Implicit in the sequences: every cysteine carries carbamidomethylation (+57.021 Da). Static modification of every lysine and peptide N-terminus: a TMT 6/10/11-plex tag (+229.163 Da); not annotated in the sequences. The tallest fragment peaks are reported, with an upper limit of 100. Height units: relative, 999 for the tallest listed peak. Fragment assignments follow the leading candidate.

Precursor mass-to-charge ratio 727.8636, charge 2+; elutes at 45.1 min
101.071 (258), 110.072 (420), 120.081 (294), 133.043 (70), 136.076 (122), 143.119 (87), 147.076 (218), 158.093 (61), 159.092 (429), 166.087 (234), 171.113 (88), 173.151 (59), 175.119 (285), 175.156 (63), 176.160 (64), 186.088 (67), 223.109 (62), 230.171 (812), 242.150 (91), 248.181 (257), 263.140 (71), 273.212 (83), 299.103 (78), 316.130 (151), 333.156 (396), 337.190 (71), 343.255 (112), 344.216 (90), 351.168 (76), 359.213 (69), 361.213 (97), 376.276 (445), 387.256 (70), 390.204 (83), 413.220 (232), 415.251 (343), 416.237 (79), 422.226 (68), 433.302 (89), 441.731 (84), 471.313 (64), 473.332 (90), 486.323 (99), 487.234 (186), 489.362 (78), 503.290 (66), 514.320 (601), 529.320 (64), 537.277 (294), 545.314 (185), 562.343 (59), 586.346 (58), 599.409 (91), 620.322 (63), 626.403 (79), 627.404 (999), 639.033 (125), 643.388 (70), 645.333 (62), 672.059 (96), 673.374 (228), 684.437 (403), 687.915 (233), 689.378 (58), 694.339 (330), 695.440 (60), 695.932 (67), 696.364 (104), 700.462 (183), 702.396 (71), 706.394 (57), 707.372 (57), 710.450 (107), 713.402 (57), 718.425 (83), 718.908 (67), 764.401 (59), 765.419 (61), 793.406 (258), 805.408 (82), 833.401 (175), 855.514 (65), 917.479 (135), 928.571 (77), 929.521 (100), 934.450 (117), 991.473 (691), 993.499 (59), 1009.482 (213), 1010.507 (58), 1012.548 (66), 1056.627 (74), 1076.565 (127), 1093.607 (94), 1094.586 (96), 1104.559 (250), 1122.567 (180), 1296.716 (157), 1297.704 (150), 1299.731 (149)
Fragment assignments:
m/z 166.087: y1
m/z 223.109: y2
m/z 351.168: y3
m/z 343.255: b1
m/z 545.314: b3
m/z 673.374: b4
m/z 833.401: b5
m/z 934.450: b6
m/z 991.473: b7
m/z 1104.559: b8
m/z 333.156: y3-H2O
m/z 805.408: a5
m/z 1076.565: a8
m/z 101.071: immonium Q
m/z 120.081: immonium F
m/z 133.043: immonium C(cam)
m/z 230.171: tag ion
What it could be:
1. LSDQCTGLQGF	very strong
Elemental formula: C59[13C]4H100N15[15N]O21S | Precursor mass error: +3.6 ppm | Backbone bonds with an ion: 9 of 10 | From protein: Tubulin alpha-4A chain (Tuba4a, Q5XIF6) | Protein positions: 125-135 | Species: Rattus norvegicus | Termini: one end was not made by the enzyme | Residues the ladder does not order: S2-D3

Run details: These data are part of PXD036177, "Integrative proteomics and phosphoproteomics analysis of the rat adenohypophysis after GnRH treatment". This one is from Rattus norvegicus. The digest was prepared with trypsin. MS/MS on Q Exactive HF, fragmentation by HCD.